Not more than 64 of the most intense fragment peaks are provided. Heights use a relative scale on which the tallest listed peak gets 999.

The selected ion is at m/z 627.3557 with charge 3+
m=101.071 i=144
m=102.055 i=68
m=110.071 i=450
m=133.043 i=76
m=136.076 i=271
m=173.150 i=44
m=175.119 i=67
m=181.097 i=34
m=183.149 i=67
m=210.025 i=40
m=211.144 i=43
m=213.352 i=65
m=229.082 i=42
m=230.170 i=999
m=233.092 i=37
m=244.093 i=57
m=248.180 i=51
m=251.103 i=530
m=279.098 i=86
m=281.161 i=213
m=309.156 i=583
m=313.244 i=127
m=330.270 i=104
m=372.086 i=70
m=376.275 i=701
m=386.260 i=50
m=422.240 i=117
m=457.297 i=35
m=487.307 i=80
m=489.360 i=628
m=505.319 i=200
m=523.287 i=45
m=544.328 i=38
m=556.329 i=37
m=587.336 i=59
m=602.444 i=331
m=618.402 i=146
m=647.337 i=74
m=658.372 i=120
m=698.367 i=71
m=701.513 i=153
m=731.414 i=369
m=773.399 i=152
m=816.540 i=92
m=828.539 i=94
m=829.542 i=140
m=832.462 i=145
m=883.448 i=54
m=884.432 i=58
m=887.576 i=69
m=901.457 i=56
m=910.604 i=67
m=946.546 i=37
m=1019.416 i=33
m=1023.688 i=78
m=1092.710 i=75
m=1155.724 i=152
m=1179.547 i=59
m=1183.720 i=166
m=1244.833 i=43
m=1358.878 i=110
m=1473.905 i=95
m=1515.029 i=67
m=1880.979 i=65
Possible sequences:
  DYQDNK(tmt)ADVILK(tmt) 99%
Formula: C78[13C]8H140N18[15N]2O26; Error: -0.2 ppm; Share of listed intensity explained: 48%; Cleavages seen: 10 of 11; Neutral mass: 1879.045 Da
Peaks accounted for:
- 376.275: y1
- 489.360: y2
- 602.444: y3
- 701.513: y4
- 816.540: y5
- 887.576: y6
- 1244.833: y7
- 1358.878: y8
- 1473.905: y9
- 279.098: b2
- 1179.547: b8
- 251.103: a2
- 544.328: int. K(tmt)AD
- 587.336: int. DNK(tmt)
- 658.372: int. DNK(tmt)A
- 101.071: imm. Q
- 136.076: imm. Y
- 230.170: intact tag

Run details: Source species: Homo sapiens. Experimental condition: material: esophageal biopsy; multiplexed: Barrett's esophagus, paired adjacent normal and non-Barrett's control biopsies. Protease for the digest: trypsin. The measurements were made on Q Exactive HF-X. Where isotope peaks gave a fragment's charge, it was converted to its singly charged m/z.